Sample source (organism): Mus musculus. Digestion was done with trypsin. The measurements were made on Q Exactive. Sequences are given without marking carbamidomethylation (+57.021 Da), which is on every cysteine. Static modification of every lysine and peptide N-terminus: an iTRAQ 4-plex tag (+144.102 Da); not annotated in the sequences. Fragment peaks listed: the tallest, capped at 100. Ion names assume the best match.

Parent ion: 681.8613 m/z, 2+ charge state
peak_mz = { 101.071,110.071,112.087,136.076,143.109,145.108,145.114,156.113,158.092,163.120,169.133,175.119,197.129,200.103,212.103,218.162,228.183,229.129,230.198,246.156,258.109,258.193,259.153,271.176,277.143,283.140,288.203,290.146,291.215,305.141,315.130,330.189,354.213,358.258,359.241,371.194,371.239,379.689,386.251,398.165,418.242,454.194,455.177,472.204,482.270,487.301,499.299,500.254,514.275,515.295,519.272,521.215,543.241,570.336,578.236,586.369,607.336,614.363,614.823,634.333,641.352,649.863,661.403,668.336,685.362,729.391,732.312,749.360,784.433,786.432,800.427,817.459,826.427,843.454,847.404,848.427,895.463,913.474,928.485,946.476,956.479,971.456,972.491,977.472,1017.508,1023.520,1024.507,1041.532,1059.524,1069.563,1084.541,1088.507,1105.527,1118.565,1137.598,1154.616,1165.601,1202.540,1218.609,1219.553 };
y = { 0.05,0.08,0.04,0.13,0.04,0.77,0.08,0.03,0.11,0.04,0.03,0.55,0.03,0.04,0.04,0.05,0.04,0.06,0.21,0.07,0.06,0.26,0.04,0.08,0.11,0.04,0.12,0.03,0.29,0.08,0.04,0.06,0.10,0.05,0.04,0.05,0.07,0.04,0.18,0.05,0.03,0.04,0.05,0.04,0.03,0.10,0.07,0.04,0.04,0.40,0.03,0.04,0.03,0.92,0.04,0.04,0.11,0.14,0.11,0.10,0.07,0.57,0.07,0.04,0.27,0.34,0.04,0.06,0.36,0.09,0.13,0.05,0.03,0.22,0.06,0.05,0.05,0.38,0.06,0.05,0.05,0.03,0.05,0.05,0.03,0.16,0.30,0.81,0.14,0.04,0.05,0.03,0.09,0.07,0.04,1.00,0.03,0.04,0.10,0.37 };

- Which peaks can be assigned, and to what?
  m/z 175.119: y1
m/z 288.203: y2
m/z 634.333: y5
m/z 749.360: y6
m/z 848.427: y7
m/z 977.472: y8
m/z 1105.527: y9
m/z 258.193: b1
m/z 386.251: b2
m/z 515.295: b3
m/z 614.363: b4
m/z 729.391: b5
m/z 800.427: b6
m/z 928.485: b7
m/z 158.092: y1-NH3
m/z 271.176: y2-NH3
m/z 371.239: y3-CH4SO
m/z 499.299: y4-CH4SO
m/z 570.336: y5-CH4SO
m/z 685.362: y6-CH4SO
m/z 784.433: y7-CH4SO
m/z 913.474: y8-CH4SO
m/z 1041.532: y9-CH4SO
m/z 1088.507: y9-NH3
m/z 230.198: a1
m/z 358.258: a2
m/z 487.301: a3
m/z 586.369: a4
m/z 649.863: prec-CH4SO++
m/z 315.130: internal DAQ
m/z 472.204: internal QEVD
m/z 101.071: Q immonium
m/z 112.087: R-NH3 immonium
m/z 145.108: intact tag

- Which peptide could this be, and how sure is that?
  IQEVDAQM[Oxidation]LR (99%)

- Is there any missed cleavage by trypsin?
  None present.

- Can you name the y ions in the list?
  y1, y2, y5, y6, y7, y8 and y9.

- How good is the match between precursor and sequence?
  The calculated value is m/z 681.8620, and the resulting error is -1.1 ppm.